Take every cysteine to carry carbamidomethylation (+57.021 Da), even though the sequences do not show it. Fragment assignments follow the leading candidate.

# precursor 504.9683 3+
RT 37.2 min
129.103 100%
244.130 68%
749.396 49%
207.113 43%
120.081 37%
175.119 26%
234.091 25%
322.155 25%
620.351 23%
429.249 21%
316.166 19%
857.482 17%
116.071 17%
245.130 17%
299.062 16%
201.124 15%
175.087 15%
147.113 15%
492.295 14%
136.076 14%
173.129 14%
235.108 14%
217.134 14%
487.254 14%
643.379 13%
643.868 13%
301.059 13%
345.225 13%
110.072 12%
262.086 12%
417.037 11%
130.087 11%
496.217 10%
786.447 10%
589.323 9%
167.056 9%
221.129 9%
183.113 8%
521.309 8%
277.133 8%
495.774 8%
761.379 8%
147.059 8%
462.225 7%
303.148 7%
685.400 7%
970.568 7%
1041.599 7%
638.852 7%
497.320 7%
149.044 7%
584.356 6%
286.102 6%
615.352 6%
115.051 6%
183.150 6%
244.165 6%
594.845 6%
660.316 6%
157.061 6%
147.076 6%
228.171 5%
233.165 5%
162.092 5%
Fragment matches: 120.081 Imm-F | 175.119 y1 | 228.171 b2 | 429.249 y8++ | 497.320 y4 | 521.309 y10++ | 584.356 y5 | 594.845 y11++ | 643.379 y12++ | 685.400 y6 | 786.447 y7 | 857.482 y8 | 970.568 y9 | 1041.599 y10
Leading candidate: KVPFAIATTSPKPR
Est. probability: 99%
Close rivals: none in contention
Modifications: none; Error: +0.4 ppm; Cleavages seen: 10 of 13; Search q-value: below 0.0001; Protein match: Haloacid dehalogenase-like hydrolase (Esi_0080_0016, D7G792); Species: Ectocarpus siliculosus

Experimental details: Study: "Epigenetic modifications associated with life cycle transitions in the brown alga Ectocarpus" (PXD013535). The sample is from Ectocarpus siliculosus. Experimental condition: strain: Ec32; material: histones from isolated nuclei; extract: acid-extracted histones, SDS-PAGE gel band, protease digest. Protein cleavage by trypsin. MS2 spectra: HCD, acquired on Q Exactive HF-X.